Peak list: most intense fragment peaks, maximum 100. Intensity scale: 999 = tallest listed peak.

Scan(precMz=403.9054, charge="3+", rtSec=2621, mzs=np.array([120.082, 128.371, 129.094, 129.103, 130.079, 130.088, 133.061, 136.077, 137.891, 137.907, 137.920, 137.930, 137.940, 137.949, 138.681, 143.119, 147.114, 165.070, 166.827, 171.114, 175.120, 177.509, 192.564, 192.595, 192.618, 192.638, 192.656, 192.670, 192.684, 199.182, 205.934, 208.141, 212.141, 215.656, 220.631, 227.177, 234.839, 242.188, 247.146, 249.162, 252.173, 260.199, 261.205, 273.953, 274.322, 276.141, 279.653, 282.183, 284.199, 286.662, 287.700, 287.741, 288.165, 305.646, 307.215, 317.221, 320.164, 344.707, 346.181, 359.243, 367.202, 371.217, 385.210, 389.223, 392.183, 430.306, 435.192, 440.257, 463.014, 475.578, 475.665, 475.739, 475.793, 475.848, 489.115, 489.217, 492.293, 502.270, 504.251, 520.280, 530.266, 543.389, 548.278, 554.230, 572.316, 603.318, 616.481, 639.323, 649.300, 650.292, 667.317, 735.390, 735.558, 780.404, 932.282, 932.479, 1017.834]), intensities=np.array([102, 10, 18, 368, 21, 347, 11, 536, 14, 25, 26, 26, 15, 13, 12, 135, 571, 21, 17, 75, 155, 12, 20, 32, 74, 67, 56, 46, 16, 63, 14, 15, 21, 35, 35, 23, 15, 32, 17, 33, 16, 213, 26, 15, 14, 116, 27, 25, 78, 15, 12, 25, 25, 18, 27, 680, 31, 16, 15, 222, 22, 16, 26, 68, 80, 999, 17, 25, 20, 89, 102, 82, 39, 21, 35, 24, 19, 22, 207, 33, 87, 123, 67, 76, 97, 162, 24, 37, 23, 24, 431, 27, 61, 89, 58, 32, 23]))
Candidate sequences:
#1 M(+15.99)KLDYILGLK, probability 99%
Mods: oxidation on M1 | Chemical formula: C56H96N12O15S | Cleavages seen: 8 of 9 | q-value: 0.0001 | Observed mass: 1208.694 Da | Stretches of unproven order: M1-K2
Assigned peaks: 129.103: y(1)-H2O, 130.088: y(1)-NH3, 136.077: imm(Y), 143.119: LG-CO internal, 147.114: y(1), 171.114: LG internal, 199.182: IL-CO internal, 212.141: b(2)-CH4SO, 215.656: y(4)^2, 227.177: IL internal, 242.188: y(2)-H2O, 260.199: y(2), 276.141: b(2), 284.199: ILG internal, 317.221: y(3), 371.217: b(3)-H2O, 389.223: b(3), 392.183: LDY internal, 430.306: y(4), 440.257: b(4)-CH4SO, 504.251: b(4), 520.280: KLDY internal, 543.389: y(5), 603.318: b(5)-CH4SO, 639.323: a(5), 650.292: b(5)-NH3, 667.317: b(5), 780.404: b(6)

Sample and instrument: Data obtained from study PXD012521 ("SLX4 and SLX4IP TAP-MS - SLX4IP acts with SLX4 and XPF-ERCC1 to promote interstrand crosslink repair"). Origin (species): Homo sapiens. Recorded for this sample: strain: HEK293T; material: cells; genotype: stable expression of C-terminal SFB-tagged SLX4IP; treatment: untreated; extract: tandem affinity purification (streptavidin and S-protein beads). Digested with trypsin. Setup: Q Exactive, HCD.